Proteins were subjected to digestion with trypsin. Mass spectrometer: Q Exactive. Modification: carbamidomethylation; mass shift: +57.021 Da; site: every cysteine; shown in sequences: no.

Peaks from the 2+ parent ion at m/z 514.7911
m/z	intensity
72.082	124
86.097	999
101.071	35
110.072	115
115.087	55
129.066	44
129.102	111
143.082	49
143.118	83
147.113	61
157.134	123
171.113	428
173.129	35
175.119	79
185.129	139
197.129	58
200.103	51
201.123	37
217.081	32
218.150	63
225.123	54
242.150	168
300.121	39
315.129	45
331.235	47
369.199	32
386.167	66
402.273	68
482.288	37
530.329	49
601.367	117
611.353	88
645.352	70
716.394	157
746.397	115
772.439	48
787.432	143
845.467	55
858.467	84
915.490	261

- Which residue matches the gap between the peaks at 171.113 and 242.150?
  The residue mass of alanine (A) is 71.037, which matches the gap of 71.037.

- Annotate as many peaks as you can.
  147.113 = y1; 218.150 = y2; 331.235 = y3; 402.273 = y4; 530.329 = y5; 601.367 = y6; 716.394 = y7; 787.432 = y8; 858.467 = y9; 915.490 = y10; 171.113 = b2; 242.150 = b3; 129.102 = y1-H2O; 201.123 = y2-NH3; 143.118 = a2; 115.087 = internal AA-CO; 129.066 = internal GA; 143.082 = internal AA; 157.134 = internal AL-CO; 185.129 = internal AL; 200.103 = internal AQ; 315.129 = internal DAQ; 386.167 = internal ADAQ; 86.097 = imm. L/I; 101.071 = imm. Q

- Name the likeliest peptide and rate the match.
  IGAADAQALAK - 0.99

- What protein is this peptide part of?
  Uroporphyrin-III C-methyltransferase (hemD, Q0RS15), residues 103 to 113.

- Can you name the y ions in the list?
  y1, y2, y3, y4, y5, y6, y7, y8, y9 and y10.

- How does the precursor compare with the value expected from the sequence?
  From the calculated m/z, 514.7904, an error of +1.4 ppm follows.

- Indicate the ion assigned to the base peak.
  m/z 86.097, ion imm. L/I, the immonium ion of leucine or isoleucine.